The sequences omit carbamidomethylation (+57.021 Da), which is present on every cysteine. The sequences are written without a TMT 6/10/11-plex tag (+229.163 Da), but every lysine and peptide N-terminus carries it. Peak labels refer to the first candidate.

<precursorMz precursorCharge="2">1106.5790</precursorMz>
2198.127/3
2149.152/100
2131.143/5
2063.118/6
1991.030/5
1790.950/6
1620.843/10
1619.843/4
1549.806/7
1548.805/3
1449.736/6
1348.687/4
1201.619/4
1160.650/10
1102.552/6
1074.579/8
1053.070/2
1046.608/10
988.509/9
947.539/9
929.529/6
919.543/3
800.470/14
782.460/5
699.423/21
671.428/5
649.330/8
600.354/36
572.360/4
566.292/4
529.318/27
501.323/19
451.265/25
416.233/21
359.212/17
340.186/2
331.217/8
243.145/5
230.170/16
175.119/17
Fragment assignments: 175.119 is y1 +R, 451.265 is y3 +YI, 566.292 is y4 +D, 359.212 is b1 +E, 416.233 is b2 +G, 529.318 is b3 +I, 600.354 is b4 +A, 699.423 is b5 +V, 800.470 is b6 +T, 947.539 is b7 +F, 1046.608 is b8 +V, 1160.650 is b9 +N, 649.330 is y5-CH4SO, 988.509 is y8-CH4SO, 1102.552 is y9-CH4SO, 1201.619 is y10-CH4SO, 1348.687 is y11-CH4SO, 1449.736 is y12-CH4SO, 1548.805 is y13-CH4SO, 1619.843 is y14-CH4SO, 782.460 is b6-H2O, 929.529 is b7-H2O, 331.217 is a1, 501.323 is a3, 572.360 is a4, 671.428 is a5, 919.543 is a7, 1074.579 is parent-CH4SO(2+), 340.186 is int PIE, 230.170 is cleaved tag
Candidates: {"EGIAVTFVNPIEM(+15.99)DYIR": 0.99}
Modifications: oxidation on M13
Calculated monoisotopic mass: 2211.1448 Da
Mass error: -0.6 ppm
Share of listed intensity explained: 69%
Bonds covered: 12 of 16
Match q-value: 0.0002
Species: Staphylococcus aureus
Measured neutral mass: 2211.143 Da
Order taken from the database: P10-M13, Y15-I16

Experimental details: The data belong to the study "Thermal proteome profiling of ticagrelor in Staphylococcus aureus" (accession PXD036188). The sample derives from Staphylococcus aureus. Digestion protease: trypsin. What were the spectra measured on? Q Exactive.